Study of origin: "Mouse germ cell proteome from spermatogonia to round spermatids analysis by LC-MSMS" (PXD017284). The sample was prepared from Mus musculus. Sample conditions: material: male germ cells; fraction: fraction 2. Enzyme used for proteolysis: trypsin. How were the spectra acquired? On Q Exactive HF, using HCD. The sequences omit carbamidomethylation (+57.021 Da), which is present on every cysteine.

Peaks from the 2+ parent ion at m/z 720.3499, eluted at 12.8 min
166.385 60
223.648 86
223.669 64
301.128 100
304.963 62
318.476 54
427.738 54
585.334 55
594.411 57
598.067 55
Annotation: 585.334 y5+, 301.128 b2+
Best hit: HYTSHQTPNQVK - low
Measured neutral mass: 1438.685 Da